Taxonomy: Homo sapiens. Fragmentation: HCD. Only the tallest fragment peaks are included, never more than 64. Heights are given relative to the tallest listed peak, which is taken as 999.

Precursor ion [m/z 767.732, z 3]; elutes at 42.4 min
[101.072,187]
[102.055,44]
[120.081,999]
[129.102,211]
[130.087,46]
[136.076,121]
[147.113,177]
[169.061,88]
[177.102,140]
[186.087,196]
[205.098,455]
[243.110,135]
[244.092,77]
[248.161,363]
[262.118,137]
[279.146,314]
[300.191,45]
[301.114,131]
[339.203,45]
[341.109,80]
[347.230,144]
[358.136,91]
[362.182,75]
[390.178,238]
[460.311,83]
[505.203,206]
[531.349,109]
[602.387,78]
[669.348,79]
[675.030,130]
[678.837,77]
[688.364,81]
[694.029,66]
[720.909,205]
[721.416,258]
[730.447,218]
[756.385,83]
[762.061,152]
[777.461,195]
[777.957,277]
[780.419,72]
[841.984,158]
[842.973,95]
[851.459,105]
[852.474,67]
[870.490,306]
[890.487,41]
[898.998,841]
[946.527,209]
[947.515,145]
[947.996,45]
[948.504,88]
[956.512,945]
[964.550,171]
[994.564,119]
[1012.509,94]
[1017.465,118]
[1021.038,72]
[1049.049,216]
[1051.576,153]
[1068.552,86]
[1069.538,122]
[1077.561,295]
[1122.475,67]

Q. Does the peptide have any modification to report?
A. No modifications to list.

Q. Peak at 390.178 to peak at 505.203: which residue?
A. The observed gap, 115.025, agrees with the residue mass of aspartate (D), 115.027.

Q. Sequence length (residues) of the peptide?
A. Length: 23 residues.

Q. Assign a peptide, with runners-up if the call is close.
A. FGGQDGGELRPLQSEGAAALVTK
Assignment confidence: 0.99

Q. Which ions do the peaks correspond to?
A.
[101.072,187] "imm Q"
[102.055,44] "imm E"
[120.081,999] "imm F"
[129.102,211] "y1-H2O"
[130.087,46] "y1-NH3"
[136.076,121] "unknown"
[147.113,177] "y1"
[169.061,88] "unknown"
[177.102,140] "a2"
[186.087,196] "internal-GQ"
[205.098,455] "b2"
[243.110,135] "internal-GGQ"
[244.092,77] "internal-QD"
[248.161,363] "y2"
[262.118,137] "b3"
[279.146,314] "unknown"
[300.191,45] "unknown"
[301.114,131] "internal-GQD"
[339.203,45] "internal-PLQ"
[341.109,80] "unknown"
[347.230,144] "y3"
[358.136,91] "internal-GGQD"
[362.182,75] "a4"
[390.178,238] "b4"
[460.311,83] "y4"
[505.203,206] "b5"
[531.349,109] "y5"
[602.387,78] "y6"
[669.348,79] "unknown"
[675.030,130] "unknown"
[678.837,77] "unknown"
[688.364,81] "unknown"
[694.029,66] "unknown"
[720.909,205] "y14++"
[721.416,258] "y14++ iso1"
[730.447,218] "y8"
[756.385,83] "unknown"
[762.061,152] "precursor-NH3+++"
[777.461,195] "y15++"
[777.957,277] "y15++ iso1"
[780.419,72] "unknown"
[841.984,158] "y16++"
[842.973,95] "unknown"
[851.459,105] "unknown"
[852.474,67] "unknown"
[870.490,306] "y17++"
[890.487,41] "y18-NH3++"
[898.998,841] "y18++"
[946.527,209] "y10"
[947.515,145] "y19-H2O++"
[947.996,45] "y19-NH3++"
[948.504,88] "y19-NH3++ iso1"
[956.512,945] "y19++"
[964.550,171] "unknown"
[994.564,119] "unknown"
[1012.509,94] "unknown"
[1017.465,118] "b10"
[1021.038,72] "unknown"
[1049.049,216] "y21++"
[1051.576,153] "unknown"
[1068.552,86] "y22-H2O++"
[1069.538,122] "b22-NH3++"
[1077.561,295] "y22++"
[1122.475,67] "unknown"

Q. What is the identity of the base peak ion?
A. Identity of m/z 120.081: imm F - the immonium ion of phenylalanine.